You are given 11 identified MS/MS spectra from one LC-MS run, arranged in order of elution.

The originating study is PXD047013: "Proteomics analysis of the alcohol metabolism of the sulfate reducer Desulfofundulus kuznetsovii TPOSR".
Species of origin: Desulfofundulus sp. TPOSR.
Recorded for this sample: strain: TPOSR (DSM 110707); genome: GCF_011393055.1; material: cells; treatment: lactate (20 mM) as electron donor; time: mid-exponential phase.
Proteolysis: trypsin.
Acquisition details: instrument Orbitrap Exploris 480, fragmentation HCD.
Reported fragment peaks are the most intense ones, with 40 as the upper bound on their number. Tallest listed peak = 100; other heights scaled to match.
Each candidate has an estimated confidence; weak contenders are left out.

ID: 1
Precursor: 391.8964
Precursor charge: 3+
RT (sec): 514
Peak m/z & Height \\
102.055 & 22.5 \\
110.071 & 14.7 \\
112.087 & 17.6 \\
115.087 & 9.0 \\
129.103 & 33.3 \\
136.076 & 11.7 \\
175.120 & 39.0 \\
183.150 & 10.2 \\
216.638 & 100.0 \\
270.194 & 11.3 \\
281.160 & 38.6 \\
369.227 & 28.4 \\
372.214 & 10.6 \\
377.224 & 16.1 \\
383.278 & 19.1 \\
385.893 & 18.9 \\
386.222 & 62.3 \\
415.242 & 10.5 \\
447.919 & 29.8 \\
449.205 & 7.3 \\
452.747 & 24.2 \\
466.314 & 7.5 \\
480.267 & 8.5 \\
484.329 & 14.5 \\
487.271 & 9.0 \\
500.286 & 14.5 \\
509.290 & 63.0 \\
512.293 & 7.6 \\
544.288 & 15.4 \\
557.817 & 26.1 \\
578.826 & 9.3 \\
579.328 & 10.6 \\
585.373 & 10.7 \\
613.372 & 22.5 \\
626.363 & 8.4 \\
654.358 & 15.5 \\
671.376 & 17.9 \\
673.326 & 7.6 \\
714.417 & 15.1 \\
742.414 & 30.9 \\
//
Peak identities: 175.120 y1, 216.638 y3++, 281.160 y4++, 452.747 y7++, 509.290 y8++, 270.194 b2, 383.278 b3, 484.329 b4, 613.372 b5, 742.414 b6, 500.286 b8++, 415.242 y3-NH3, 544.288 y4-NH3, 673.326 y5-NH3, 466.314 b4-H2O, 585.373 a5, 714.417 a6, 385.893 precursor-H2O+++, 386.222 precursor-NH3+++, 102.055 immonium E, 112.087 immonium R-NH3
Match: RIITEETRR (99%)
Modifications: none | Precursor mass error: +4.1 ppm

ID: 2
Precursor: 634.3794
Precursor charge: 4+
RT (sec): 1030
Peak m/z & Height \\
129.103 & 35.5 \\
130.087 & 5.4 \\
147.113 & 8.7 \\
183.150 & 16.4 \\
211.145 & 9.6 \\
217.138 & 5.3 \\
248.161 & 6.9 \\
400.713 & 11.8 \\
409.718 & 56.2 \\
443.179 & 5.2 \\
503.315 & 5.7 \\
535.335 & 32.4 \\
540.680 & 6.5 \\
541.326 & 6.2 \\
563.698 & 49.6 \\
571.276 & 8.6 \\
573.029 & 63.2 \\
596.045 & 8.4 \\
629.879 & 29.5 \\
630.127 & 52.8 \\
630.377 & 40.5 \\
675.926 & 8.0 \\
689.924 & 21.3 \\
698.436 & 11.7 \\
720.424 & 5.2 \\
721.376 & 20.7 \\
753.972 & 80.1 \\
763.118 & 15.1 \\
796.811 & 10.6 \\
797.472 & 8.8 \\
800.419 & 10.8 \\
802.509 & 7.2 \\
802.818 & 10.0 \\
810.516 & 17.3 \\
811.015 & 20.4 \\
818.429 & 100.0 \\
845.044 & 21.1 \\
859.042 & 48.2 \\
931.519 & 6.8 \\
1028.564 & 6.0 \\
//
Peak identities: 147.113 y1, 248.161 y2, 721.376 y6, 818.429 y7, 409.718 y7++, 931.519 y8, 1028.564 y9, 541.326 b9++, 689.924 b12++, 753.972 b13++, 535.335 b14+++, 859.042 b15++, 573.029 b15+++, 720.424 b19+++, 763.118 b20+++, 129.103 y1-H2O, 130.087 y1-NH3, 800.419 y7-H2O, 400.713 y7-H2O++, 629.879 precursor-H2O++++, 630.127 precursor-NH3++++, 183.150 int(PL-CO), 211.145 int(PL), 443.179 int(PSEE), 571.276 int(PSEEK), 630.377 precursor-NH3++++ 13C
Match: MKIRPLGERVVVKPLPSEEKTK (90%)
Modifications: none | Precursor mass error: +4.2 ppm

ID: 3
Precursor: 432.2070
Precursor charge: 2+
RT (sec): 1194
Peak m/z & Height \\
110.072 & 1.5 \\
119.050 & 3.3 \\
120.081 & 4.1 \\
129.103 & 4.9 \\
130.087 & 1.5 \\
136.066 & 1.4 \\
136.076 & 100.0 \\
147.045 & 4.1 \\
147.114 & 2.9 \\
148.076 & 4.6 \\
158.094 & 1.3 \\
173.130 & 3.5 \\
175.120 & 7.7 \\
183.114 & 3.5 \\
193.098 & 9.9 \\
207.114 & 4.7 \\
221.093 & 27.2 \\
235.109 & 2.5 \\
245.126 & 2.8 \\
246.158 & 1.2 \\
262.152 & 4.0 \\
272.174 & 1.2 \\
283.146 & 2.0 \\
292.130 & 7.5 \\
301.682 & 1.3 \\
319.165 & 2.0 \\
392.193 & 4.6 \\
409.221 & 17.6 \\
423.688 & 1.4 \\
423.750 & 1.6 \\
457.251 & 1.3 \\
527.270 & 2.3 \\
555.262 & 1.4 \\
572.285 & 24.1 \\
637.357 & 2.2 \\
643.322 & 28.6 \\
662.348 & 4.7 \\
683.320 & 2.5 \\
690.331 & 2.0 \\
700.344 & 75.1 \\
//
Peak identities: 175.120 y1, 262.152 y2, 409.221 y3, 572.285 y4, 643.322 y5, 700.344 y6, 221.093 b2, 292.130 b3, 158.094 y1-NH3, 245.126 y2-NH3, 392.193 y3-NH3, 555.262 y4-NH3, 683.320 y6-NH3, 193.098 a2, 207.114 int(AY-CO), 235.109 int(AY), 120.081 immonium F, 136.076 immonium Y
Match: YGAYFSR (99%)
Modifications: none | Precursor mass error: +2.4 ppm

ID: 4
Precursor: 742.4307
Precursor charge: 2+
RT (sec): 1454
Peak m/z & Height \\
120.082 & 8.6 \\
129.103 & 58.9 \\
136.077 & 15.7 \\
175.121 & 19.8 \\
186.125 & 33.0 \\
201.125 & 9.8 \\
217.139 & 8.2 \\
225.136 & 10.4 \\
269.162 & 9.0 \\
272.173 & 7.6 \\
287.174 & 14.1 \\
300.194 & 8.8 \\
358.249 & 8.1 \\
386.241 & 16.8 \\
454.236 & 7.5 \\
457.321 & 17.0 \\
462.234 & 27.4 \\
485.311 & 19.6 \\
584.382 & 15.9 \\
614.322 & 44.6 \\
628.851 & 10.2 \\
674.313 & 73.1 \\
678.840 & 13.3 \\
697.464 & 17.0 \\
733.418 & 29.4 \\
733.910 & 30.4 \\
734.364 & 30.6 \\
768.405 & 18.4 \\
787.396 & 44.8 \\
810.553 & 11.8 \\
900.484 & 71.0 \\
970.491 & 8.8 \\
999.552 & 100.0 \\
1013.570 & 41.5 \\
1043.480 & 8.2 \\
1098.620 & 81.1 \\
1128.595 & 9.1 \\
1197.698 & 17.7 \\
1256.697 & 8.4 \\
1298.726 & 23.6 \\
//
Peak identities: 175.121 y1, 462.234 y4, 674.313 y6, 787.396 y7, 900.484 y8, 999.552 y9, 1098.620 y10, 1197.698 y11, 1298.726 y12, 186.125 b2, 287.174 b3, 386.241 b4, 485.311 b5, 584.382 b6, 697.464 b7, 810.553 b8, 269.162 b3-H2O, 358.249 a4, 733.418 precursor-H2O++, 733.910 precursor-NH3++, 201.125 int(TV), 300.194 int(TVV)
Match: GKTVVVLLPDTGER (99%)
Modifications: none | Precursor mass error: +4.2 ppm

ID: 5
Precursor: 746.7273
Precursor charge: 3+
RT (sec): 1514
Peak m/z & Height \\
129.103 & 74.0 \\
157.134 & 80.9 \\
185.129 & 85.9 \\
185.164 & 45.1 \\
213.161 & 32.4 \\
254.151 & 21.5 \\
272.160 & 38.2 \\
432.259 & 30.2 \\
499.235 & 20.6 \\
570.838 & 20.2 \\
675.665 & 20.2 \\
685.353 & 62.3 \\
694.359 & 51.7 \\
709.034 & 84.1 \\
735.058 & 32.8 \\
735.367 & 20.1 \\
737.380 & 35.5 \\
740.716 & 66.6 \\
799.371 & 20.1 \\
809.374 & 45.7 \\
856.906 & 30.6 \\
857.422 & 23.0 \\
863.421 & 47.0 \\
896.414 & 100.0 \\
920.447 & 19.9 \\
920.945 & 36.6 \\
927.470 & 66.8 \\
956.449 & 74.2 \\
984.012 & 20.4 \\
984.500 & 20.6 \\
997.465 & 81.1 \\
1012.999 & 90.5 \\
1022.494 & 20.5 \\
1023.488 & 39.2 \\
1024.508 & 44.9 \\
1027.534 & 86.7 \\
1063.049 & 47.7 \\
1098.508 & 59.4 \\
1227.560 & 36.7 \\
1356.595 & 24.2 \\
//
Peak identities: 432.259 y3, 694.359 y5, 809.374 y6, 896.414 y7, 997.465 y8, 499.235 y8++, 1098.508 y9, 1227.560 y10, 1356.595 y11, 799.371 y13++, 863.421 y14++, 927.470 y15++, 984.012 y16++, 1027.534 y17++, 685.353 y17+++, 1063.049 y18++, 709.034 y18+++, 185.129 b2, 272.160 b3, 570.838 b10++, 129.103 y1-H2O, 254.151 b3-H2O, 157.134 a2, 740.716 precursor-H2O+++
Match: IASIKKQIEETTSDFDREK (99%)
Modifications: none | Precursor mass error: +2.7 ppm

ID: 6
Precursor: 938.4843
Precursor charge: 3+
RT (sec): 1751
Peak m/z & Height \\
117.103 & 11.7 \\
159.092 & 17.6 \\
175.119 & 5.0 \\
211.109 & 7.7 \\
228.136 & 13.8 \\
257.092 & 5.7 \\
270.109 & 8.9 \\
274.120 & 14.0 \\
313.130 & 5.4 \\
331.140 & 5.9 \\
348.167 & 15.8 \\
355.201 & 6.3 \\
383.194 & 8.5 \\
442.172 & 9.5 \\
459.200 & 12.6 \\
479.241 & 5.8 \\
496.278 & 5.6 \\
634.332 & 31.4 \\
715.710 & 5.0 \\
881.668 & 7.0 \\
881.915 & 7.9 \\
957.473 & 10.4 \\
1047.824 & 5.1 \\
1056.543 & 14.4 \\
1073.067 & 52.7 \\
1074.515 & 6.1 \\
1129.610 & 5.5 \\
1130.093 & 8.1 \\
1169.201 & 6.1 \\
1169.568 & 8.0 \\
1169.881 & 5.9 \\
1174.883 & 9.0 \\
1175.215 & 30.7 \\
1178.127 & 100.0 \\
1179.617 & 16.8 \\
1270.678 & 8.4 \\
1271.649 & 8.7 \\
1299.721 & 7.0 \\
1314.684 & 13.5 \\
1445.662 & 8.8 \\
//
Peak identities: 175.119 y1, 957.473 y8, 479.241 y8++, 1056.543 y9, 1073.067 y19++, 1129.610 y20++, 1178.127 y21++, 1270.678 y23++, 274.120 b2, 331.140 b3, 459.200 b4, 313.130 b3-H2O, 442.172 b4-NH3, 228.136 int(VQ), 383.194 int(VPAD), 159.092 immonium W
Match: WSGQPLPEVQRPVPADVPAGHWAYR (90%)
Modifications: none | Precursor mass error: +4.0 ppm

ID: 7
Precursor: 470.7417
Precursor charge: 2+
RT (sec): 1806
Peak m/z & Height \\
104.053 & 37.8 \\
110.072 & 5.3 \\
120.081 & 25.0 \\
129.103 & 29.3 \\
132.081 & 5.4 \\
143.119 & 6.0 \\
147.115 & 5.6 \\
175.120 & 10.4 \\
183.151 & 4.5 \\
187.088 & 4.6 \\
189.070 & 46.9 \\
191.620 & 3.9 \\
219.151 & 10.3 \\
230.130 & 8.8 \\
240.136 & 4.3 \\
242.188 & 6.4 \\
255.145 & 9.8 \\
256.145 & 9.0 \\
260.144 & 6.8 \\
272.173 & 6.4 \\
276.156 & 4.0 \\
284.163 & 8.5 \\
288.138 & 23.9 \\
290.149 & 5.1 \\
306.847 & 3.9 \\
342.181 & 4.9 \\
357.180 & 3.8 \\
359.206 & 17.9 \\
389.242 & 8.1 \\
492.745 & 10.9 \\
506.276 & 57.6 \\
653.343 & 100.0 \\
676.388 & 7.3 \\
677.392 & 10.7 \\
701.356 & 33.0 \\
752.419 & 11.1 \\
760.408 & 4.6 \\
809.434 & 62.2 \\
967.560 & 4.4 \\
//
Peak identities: 175.120 y1, 272.173 y2, 359.206 y3, 506.276 y4, 653.343 y5, 752.419 y6, 809.434 y7, 189.070 b2, 288.138 b3, 255.145 y2-NH3, 342.181 y3-NH3, 260.144 a3, 104.053 immonium M, 120.081 immonium F
Match: MGVFFSPR (99%)
Modifications: none | Precursor mass error: +5.5 ppm

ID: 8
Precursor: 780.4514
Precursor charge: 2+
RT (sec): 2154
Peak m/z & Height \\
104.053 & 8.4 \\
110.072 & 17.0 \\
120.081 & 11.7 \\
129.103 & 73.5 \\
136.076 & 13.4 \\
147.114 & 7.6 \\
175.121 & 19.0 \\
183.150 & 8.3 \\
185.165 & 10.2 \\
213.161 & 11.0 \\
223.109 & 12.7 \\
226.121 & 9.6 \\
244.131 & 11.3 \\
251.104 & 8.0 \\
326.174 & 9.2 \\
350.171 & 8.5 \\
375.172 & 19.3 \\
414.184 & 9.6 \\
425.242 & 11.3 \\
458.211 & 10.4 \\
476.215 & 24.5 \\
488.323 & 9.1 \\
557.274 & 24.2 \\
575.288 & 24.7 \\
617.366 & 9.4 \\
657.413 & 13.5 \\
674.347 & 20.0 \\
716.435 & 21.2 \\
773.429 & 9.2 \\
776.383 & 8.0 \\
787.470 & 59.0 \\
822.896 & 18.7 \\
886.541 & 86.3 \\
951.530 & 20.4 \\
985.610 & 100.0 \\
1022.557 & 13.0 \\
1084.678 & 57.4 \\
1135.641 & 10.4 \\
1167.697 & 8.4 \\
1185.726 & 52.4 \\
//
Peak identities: 175.121 y1, 488.323 y4, 617.366 y5, 716.435 y6, 787.470 y7, 886.541 y8, 985.610 y9, 1084.678 y10, 1185.726 y11, 657.413 y12++, 375.172 b3, 476.215 b4, 575.288 b5, 773.429 b7, 458.211 b4-H2O, 557.274 b5-H2O, 185.165 int(LV-CO), 213.161 int(LV), 244.131 int(DK), 104.053 immonium M
Match: MDKTVVVAVETLVR (99%)
Modifications: none | Precursor mass error: +8.3 ppm

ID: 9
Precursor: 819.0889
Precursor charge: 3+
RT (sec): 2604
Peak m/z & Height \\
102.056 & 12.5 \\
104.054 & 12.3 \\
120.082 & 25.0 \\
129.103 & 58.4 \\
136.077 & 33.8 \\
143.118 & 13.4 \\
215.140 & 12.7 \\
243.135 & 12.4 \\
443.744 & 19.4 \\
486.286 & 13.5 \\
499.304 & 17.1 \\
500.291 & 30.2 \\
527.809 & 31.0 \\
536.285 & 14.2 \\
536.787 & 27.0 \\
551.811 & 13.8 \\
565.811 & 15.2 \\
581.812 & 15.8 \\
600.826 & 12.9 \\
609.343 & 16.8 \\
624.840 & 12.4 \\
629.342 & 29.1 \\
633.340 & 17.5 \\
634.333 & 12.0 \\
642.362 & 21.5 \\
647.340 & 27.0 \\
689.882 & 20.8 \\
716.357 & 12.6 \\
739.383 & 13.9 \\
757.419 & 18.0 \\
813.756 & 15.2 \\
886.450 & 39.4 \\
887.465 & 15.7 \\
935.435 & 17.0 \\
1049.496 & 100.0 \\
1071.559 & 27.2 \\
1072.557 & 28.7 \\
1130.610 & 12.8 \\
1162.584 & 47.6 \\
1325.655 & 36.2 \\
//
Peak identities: 642.362 y5, 886.450 y7, 1049.496 y8, 1162.584 y9, 1325.655 y10, 629.342 b5, 443.744 b7++, 500.291 b8++, 1130.610 b9, 565.811 b9++, 647.340 b10++, 129.103 y1-H2O, 739.383 y6-H2O, 215.140 int(EL-CO), 243.135 int(EL), 102.056 immonium E, 104.054 immonium M, 120.082 immonium F, 136.077 immonium Y
Match: RPLFDKELMYIYEDYFGKK (90%)
Modifications: none | Precursor mass error: +6.3 ppm

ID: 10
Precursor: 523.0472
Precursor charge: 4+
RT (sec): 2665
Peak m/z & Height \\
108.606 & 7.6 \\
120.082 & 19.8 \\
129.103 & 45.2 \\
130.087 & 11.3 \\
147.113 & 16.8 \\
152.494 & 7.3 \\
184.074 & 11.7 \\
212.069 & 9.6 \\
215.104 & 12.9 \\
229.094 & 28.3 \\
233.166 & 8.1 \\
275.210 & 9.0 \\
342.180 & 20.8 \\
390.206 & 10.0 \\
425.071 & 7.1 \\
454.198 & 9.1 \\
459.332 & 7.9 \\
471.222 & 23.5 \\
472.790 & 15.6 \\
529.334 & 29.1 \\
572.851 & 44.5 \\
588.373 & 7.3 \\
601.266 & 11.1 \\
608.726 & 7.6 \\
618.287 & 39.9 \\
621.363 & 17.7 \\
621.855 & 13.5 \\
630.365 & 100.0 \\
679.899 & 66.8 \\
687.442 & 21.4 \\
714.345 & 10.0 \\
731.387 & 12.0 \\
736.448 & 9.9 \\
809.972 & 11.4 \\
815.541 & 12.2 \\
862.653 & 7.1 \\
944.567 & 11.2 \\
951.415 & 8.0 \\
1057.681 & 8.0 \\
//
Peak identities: 147.113 y1, 275.210 y2, 459.332 y4, 588.373 y5, 687.442 y6, 815.541 y7, 944.567 y8, 472.790 y8++, 1057.681 y9, 529.334 y9++, 572.851 y10++, 630.365 y11++, 679.899 y12++, 736.448 y13++, 809.972 y14++, 229.094 b2, 342.180 b3, 471.222 b4, 618.287 b5, 731.387 b6, 129.103 y1-H2O, 130.087 y1-NH3, 621.363 y11-H2O++, 621.855 y11-NH3++, 212.069 b2-NH3, 454.198 b4-NH3, 601.266 b5-NH3, 714.345 b6-NH3, 215.104 int(VD), 390.206 int(IEF), 120.082 immonium F
Match: NNIEFIVDSLEKVEALKK (99%)
Modifications: none | Precursor mass error: +6.2 ppm

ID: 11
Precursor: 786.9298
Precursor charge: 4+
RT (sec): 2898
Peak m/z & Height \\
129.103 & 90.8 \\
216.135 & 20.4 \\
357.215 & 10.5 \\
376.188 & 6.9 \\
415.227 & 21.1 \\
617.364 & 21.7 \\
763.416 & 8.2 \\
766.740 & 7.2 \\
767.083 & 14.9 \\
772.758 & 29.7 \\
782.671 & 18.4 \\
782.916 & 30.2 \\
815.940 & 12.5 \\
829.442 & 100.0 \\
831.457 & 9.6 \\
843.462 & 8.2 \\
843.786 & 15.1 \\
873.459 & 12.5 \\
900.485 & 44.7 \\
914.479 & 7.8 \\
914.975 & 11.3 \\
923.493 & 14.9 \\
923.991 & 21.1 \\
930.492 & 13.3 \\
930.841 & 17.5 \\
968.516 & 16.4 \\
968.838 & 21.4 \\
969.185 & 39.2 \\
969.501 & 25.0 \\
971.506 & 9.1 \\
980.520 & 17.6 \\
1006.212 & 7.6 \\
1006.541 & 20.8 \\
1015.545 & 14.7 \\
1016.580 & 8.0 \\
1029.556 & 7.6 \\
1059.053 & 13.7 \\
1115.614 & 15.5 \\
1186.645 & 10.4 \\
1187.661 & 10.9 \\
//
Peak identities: 829.442 y7, 415.227 y7++, 900.485 y8, 1115.614 y10, 1186.645 y11, 968.516 y25+++, 1006.212 y26+++, 357.215 b3, 617.364 b5, 815.940 b13++, 923.493 b15++, 1015.545 b17++, 1059.053 b18++, 772.758 b20+++, 843.462 b22+++, 914.479 b15-H2O++, 914.975 b15-NH3++, 971.506 b16-NH3++, 1006.541 b17-H2O++, 782.671 precursor-NH3++++, 216.135 int(SK), 376.188 int(LDF), 782.916 precursor-NH3++++ 13C, 923.991 b15++ 13C
Match: KLDFLIQEMNREINTIASKAPDLEISR (90%)
Modifications: none | Precursor mass error: +8.0 ppm